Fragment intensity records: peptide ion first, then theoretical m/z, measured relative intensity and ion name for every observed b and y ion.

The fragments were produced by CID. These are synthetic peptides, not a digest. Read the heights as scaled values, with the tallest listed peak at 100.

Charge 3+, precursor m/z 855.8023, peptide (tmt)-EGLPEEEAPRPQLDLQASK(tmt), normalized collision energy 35
331.71 5 y4++
359.21 12 b1
376.28 7 y1
388.25 2 y5++
416.23 20 b2
463.31 8 y2
502.30 5 y7++
529.32 44 b3
534.34 11 y3
614.86 5 y9++
626.37 2 b4
662.40 6 y4
669.35 16 b10++
692.91 2 y10++
741.44 20 y11++
755.41 15 b5
775.49 61 y5
776.95 72 y12++
781.90 3 b12++
838.45 4 b13++
841.48 12 y13++
884.46 18 b6
890.51 7 y6
895.96 97 b14++
906.00 26 y14++
952.50 4 b15++
970.52 2 y15++
1003.60 4 y7
1013.50 35 b7
1016.53 9 b16++
1019.04 100 y16++
1052.05 6 b17++
1075.59 5 y17++
1084.54 13 b8
1095.57 7 b18++
1104.10 34 y18++
1131.66 1 y8
1228.71 12 y9
1481.86 1 y11
1790.91 1 b14

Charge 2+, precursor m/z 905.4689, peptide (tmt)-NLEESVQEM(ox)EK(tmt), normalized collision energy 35
376.28 50 y1
586.34 100 b3
715.38 100 b4
802.41 100 b5
1029.54 50 b7
1095.56 50 y7
1158.58 100 b8
1224.60 50 y8

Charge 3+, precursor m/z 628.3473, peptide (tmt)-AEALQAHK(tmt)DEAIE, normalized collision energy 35
430.25 12 b2
461.22 12 y4
475.77 75 b7++
501.29 50 b3
535.79 100 y7++
614.37 50 b4
654.40 62 b8++
711.91 50 b9++
727.40 12 y11++
742.43 50 b5
776.43 25 b10++
811.95 37 b11++
813.47 75 b6
868.49 12 b12++
933.51 50 y6
1070.57 25 y7

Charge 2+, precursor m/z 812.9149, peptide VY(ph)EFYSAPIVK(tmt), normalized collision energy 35
343.11 6 b2
376.28 25 y1
472.15 8 b3
475.34 10 y2
577.34 2 y8++
588.43 3 y3
619.22 9 b4
641.87 7 y9++
685.48 100 y4
756.52 26 y5
763.38 70 y10++
782.28 29 b5
843.55 28 y6
869.31 7 b6
940.35 33 b7
1006.61 12 y7
1037.40 2 b8
1150.49 5 b9
1153.68 5 y8
1249.55 12 b10
1282.72 4 y9

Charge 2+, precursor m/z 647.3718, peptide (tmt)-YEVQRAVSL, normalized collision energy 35
219.13 9 y2
393.23 25 b1
453.26 78 b5++
488.77 50 b6++
522.28 87 b2
538.31 100 b7++
545.34 12 y5
581.82 94 b8++
621.34 60 b3
673.40 16 y6
749.40 39 b4
772.47 83 y7
901.51 65 y8
905.50 3 b5
976.54 4 b6
1075.61 9 b7
1162.64 1 b8

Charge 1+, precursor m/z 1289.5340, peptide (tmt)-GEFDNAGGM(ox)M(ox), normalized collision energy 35
416.23 5 b2
563.30 7 b3
612.21 1 y6
678.33 100 b4
792.37 24 b5
863.41 35 b6
874.31 2 y8
920.43 20 b7
977.45 18 b8
1124.49 41 b9

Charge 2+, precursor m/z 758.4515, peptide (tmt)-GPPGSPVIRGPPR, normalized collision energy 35
272.17 4 y2
287.19 37 b1
369.22 27 y3
384.24 12 b2
426.25 73 y4
446.28 4 y8++
489.80 6 y9++
518.31 2 y10++
538.32 16 b4
545.83 49 b9++
566.83 8 y11++
574.34 18 b10++
582.35 12 y5
615.36 100 y12++
622.87 8 b11++
625.35 43 b5
671.40 61 b12++
695.43 14 y6
722.40 51 b6
794.50 4 y7
821.47 29 b7
891.55 20 y8
934.56 27 b8
978.58 10 y9
1035.61 6 y10
1090.66 65 b9
1132.66 16 y11
1147.68 35 b10
1229.71 16 y12
1244.73 6 b11
1341.78 22 b12

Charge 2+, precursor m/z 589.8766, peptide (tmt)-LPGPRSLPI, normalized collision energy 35
229.15 10 y2
342.24 3 y3
343.25 44 b1
375.74 10 b5++
418.75 9 y8++
475.80 13 b7++
497.33 3 b3
524.33 6 b8++
682.42 2 y6
739.45 2 y7
836.50 100 y8
837.51 52 b6
950.60 7 b7

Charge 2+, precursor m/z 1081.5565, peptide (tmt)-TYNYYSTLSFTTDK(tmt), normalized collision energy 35
331.22 9 b1
376.28 91 y1
491.30 13 y2
494.28 14 b2
592.35 24 y3
608.32 53 b3
614.83 4 y9++
693.40 41 y4
771.39 63 b4
840.47 38 y5
916.45 3 y13++
927.50 100 y6
934.45 70 b5
1021.48 46 b6
1040.58 50 y7
1122.53 37 b7
1141.63 44 y8
1228.66 78 y9
1235.61 53 b8
1322.65 33 b9
1391.73 62 y10
1469.71 5 b10
1554.79 21 y11
1570.76 11 b11
1668.83 18 y12
1671.81 5 b12
1786.84 84 b13
1831.90 15 y13

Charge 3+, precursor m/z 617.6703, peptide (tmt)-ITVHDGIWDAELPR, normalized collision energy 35
272.17 5 y2
340.72 15 b4++
343.25 2 b1
385.26 11 y3
398.23 40 b5++
426.74 100 b6++
443.72 2 y7++
444.30 6 b2
483.28 39 b7++
500.27 1 y8++
514.30 10 y4
543.37 25 b3
576.32 17 b8++
585.34 31 y5
586.29 11 y10++
633.84 35 b9++
654.82 5 y11++
669.36 16 b10++
680.43 8 b4
700.36 39 y6
733.88 25 b11++
790.42 11 b12++
795.46 3 b5
838.95 2 b13++
852.48 3 b6
886.44 72 y7
965.56 5 b7
999.53 5 y8
1056.55 11 y9
1171.57 8 y10